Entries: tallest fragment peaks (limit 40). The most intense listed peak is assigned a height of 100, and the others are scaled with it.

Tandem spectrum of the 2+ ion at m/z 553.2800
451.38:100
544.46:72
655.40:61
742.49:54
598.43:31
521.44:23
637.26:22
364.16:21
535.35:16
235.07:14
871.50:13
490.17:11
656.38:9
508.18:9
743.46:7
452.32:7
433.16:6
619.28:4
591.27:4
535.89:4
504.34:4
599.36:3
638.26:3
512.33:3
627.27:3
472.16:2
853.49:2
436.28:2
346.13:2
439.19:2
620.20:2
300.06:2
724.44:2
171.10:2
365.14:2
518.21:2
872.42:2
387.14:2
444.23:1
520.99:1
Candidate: M(+15.99)SESGFK(+304.21) (98%)
Formula: C41[13C]7H77N9[15N]2O16S; Monoisotopic mass: 1104.5446 Da; Error: +0.8 ppm; Share of listed intensity explained: 86%; Cleavages seen: 5 of 6; Source protein: Fibronectin (FN1, P02751); Position in protein: 2315-2321
Annotation:
451.38:100 = y1
544.46:72 = precursor-H2O++
655.40:61 = y3
742.49:54 = y4
598.43:31 = y2
521.44:23 = ?
637.26:22 = b6-H2O
364.16:21 = b3
535.35:16 = ?
235.07:14 = b2
871.50:13 = y5
490.17:11 = b5-H2O
656.38:9 = y3 isotope
508.18:9 = b5
743.46:7 = y4 isotope
452.32:7 = y1 isotope
433.16:6 = b4-H2O
619.28:4 = ?
591.27:4 = ?
535.89:4 = ?
504.34:4 = ?
599.36:3 = y2 isotope
638.26:3 = b6-H2O isotope
512.33:3 = ?
627.27:3 = a6
472.16:2 = ?
853.49:2 = y5-H2O
436.28:2 = y5++
346.13:2 = b3-H2O
439.19:2 = ?
620.20:2 = ?
300.06:2 = ?
724.44:2 = y4-H2O
171.10:2 = ?
365.14:2 = b3 isotope
518.21:2 = ?
872.42:2 = y5 isotope
387.14:2 = ?
444.23:1 = ?
520.99:1 = ?

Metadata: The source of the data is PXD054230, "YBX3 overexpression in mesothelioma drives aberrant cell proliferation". The sample was sourced from Homo sapiens. Recorded for this sample: material: cultured cells; extract: OOPS interface (RNA-bound proteins); mixed conditions: mesothelioma patient-derived cell lines 7T, 8T, 13T and healthy primary control cells. Digestion enzyme: trypsin. Instrument: Orbitrap Fusion Lumos; fragmentation: CID. Expect fragment mass errors of up to 0.5 m/z.